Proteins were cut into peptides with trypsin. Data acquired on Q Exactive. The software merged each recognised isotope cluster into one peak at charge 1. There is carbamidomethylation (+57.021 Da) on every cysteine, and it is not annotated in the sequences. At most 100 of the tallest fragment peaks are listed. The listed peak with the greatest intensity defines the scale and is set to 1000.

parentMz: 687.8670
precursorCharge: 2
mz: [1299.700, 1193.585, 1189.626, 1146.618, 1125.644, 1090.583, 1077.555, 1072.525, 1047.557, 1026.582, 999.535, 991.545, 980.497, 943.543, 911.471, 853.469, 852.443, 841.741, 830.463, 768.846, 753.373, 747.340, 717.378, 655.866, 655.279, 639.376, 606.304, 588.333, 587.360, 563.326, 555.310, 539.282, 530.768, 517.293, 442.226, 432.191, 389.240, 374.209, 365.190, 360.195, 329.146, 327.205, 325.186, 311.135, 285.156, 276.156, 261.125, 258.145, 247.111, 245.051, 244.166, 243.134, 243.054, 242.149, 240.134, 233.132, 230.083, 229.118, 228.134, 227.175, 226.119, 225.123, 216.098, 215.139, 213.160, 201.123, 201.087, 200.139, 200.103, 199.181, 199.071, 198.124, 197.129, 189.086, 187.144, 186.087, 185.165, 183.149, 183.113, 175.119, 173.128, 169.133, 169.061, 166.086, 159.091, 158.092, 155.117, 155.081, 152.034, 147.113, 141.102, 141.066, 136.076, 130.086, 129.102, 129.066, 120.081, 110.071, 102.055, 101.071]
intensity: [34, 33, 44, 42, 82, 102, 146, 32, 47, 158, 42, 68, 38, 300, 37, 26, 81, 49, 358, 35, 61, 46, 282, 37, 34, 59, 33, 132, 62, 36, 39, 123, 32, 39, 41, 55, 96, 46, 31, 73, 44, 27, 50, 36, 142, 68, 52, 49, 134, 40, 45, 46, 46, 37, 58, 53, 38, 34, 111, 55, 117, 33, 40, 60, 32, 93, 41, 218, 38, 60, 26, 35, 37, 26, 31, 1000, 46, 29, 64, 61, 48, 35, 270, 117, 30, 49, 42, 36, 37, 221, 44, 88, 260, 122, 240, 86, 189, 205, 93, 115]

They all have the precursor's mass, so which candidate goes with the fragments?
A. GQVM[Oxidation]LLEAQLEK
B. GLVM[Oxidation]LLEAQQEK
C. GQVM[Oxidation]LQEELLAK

Answer A: GQVM[Oxidation]LLEAQLEK. The matched b and y ions number 12 for A, 2 for B and 8 for C.

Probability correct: 99%
Identified fragments: 186.087 -> b2, 830.463 -> y7, 943.543 -> y8, 717.378 -> y6, 169.061 -> b2-NH3, 129.102 -> y1-H2O, 147.113 -> y1, 1026.582 -> y9-CH4SO, 285.156 -> b3, 588.333 -> y5, 130.086 -> y1-NH3, 101.071 -> imm. Q, 1090.583 -> y9, 389.240 -> y3, 102.055 -> imm. E, 360.195 -> internal-VM[Oxidation]L, 276.156 -> y2, 432.191 -> b4, 158.092 -> a2, 258.145 -> y2-H2O, 374.209 -> internal-M[Oxidation]LL, 329.146 -> internal-EAQ, 442.226 -> internal-LEAQ, 517.293 -> y4, 655.866 -> prec-CH4SO++, 311.135 -> internal-EAQ-H2O, 1299.700 -> y11-H2O